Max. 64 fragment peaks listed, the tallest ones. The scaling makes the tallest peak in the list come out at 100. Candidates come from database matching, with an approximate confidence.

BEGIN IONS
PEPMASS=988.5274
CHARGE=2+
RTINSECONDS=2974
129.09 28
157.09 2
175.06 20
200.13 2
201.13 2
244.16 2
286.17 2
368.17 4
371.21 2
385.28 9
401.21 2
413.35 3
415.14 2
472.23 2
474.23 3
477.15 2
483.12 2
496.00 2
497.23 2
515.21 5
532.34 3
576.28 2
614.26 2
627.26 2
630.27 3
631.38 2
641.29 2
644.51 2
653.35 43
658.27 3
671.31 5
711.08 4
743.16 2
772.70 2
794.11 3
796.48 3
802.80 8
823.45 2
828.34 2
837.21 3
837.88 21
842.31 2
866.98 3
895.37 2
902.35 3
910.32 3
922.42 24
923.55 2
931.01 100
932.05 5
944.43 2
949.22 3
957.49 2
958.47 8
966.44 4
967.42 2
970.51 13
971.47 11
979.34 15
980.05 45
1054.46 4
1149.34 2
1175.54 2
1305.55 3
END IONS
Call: DGAKPSDLNRPGHVFPLR (0.99)
PTMs: none | Chemical formula: C87H138N28O25 | Error: +0.7 ppm | Intensity explained: 54% | Residues whose order the peaks leave open: P5-S6, L8-R10, P11-V14, P16-L17
Fragment annotation:
y17^2 931.01
y11^2 or b7-H2O 653.35
y8 922.42
y1 175.06
p-H2O^2 979.34
y3 385.28
y14^2 802.80
b7 671.31
y4-NH3 515.21
b10 1054.46
y3-NH3 368.17
y12^2 711.08
y4 532.34
y15^2 866.98
y16^2 902.35
y5-NH3 614.26
y1-H2O 157.09
y8 13C 923.55

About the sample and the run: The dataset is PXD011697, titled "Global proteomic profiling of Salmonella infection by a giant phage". The analysed material came from Salmonella phage SPN3US. Recorded for this sample: material: cells; medium: M9CA medium with glucose. Cleaved with trypsin. Instrument: Orbitrap Fusion Lumos. MS2 resolution: low (0.5 m/z tolerance).